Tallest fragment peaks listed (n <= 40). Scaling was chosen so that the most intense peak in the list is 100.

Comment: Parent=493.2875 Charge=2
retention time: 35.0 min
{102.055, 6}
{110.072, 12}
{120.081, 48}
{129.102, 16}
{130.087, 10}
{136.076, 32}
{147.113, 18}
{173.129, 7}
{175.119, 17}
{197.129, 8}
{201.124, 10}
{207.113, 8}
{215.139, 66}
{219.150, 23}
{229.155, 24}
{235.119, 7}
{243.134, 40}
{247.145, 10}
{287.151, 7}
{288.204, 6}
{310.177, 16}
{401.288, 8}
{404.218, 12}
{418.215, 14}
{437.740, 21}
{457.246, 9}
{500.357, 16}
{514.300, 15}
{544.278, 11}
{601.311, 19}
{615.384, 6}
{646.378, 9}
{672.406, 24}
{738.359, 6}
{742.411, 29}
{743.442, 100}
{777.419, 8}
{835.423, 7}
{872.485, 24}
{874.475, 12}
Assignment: LEAGDVILR
Match confidence: 99%
Also possible: none in contention
Chemical formula: C43H76N12O14; Calculated monoisotopic mass: 984.5604 Da; Precursor mass error: +0.1 ppm; Bond coverage: 8 of 8; Peptide ends: one end was not made by the enzyme; Order not shown by the fragments: none
Fragment ions: 102.06 [Imm-E] | 175.12 [y1] | 215.14 [a2] | 243.13 [b2] | 288.20 [y2] | 401.29 [y3] | 500.36 [y4] | 615.38 [y5] | 672.41 [y6] | 743.44 [y7] | 872.49 [y8]

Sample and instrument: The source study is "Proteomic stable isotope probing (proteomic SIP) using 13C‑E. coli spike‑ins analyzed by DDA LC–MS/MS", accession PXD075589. Conditions of this sample: organism: mouse gut microbiome with Escherichia coli spike-in; material: feces peptides spiked with E. coli peptides; treatment: 13C-labeled E. coli peptide spike-in; dose: 2 atom% 13C. The digestion used trypsin. Mass spectrometer Orbitrap Fusion, fragmentation HCD.